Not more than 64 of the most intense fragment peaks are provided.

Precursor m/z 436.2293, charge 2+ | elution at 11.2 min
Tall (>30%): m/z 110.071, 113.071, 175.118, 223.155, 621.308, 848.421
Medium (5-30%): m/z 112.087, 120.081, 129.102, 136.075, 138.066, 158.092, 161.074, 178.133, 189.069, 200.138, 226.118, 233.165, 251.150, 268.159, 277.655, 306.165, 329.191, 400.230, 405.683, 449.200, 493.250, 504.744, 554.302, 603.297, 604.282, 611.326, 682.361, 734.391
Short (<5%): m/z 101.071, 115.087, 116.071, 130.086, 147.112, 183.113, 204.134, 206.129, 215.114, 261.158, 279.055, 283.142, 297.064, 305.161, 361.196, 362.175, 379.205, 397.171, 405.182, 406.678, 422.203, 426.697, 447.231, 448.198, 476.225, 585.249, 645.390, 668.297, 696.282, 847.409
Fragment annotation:
  175.12 y1
  621.31 y5
  734.39 y6
  251.15 b2
  379.21 b3
  493.25 b4
  158.09 y1-NH3
  215.11 y2-NH3
  604.28 y5-NH3
  361.20 b3-H2O
  476.23 b4-NH3
  223.16 a2
  101.07 Q immonium
  110.07 H immonium
  112.09 R-NH3 immonium
  120.08 F immonium
Top candidate: HIQNFGR (99%)
Modifications: none
Elemental formula: C38H58N14O10
Calculated mass: 870.4460 Da
Mass error: -2.3 ppm
Explained intensity: 52%
Bond coverage: 5 of 6
Order not shown by the fragments: F5-G6

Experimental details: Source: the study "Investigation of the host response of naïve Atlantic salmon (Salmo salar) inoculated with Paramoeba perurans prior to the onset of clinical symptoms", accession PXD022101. The biological source of the sample is Salmo salar. For digestion, trypsin was used. Spectra were acquired by HCD fragmentation; the instrument was Q Exactive.